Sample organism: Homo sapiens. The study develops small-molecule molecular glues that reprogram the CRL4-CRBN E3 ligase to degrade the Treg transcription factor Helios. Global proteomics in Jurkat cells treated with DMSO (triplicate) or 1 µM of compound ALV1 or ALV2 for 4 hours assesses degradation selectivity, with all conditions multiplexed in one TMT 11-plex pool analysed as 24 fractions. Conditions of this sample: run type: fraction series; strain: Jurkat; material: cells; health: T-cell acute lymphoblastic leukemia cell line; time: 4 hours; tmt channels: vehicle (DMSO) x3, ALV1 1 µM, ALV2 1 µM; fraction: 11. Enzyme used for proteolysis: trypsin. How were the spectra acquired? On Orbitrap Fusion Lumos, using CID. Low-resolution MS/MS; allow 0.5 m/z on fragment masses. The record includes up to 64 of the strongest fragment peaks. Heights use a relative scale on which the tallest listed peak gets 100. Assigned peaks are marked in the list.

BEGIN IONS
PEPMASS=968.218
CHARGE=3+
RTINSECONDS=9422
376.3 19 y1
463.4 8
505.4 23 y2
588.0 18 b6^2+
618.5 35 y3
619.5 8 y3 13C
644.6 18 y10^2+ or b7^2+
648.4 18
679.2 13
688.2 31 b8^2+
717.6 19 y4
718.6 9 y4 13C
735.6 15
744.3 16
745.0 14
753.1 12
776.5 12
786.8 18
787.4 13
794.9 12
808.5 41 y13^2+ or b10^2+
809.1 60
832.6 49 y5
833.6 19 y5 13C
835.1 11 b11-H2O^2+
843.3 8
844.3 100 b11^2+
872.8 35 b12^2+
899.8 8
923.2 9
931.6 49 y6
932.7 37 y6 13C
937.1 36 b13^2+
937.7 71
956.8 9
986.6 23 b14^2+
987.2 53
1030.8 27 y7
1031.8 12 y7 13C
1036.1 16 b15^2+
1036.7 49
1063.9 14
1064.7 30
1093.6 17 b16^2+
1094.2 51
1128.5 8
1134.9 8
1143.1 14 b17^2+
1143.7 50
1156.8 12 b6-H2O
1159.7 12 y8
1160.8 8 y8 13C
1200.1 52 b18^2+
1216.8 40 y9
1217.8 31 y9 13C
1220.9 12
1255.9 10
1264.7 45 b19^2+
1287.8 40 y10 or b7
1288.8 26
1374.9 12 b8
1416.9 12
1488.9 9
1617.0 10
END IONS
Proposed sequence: [+229.1629]-K[+229.1629]QENSELSLQAGEVVDVIEK[+229.1629]
Confidence: 99%
Mods: a TMT 6/10/11-plex tag on the N-terminus, a TMT 6/10/11-plex tag on K1 and a TMT 6/10/11-plex tag on K20
Formula: C118[13C]12H219N28[15N]3O42
Calculated mass: 2901.6268 Da
Intensity explained: 58%
Bonds covered: 11 of 19
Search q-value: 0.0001
Source protein: SH3 and PX domain-containing protein 2A (SH3PXD2A, Q5TCZ1)
Organism: Homo sapiens
Measured neutral mass: 2901.632 Da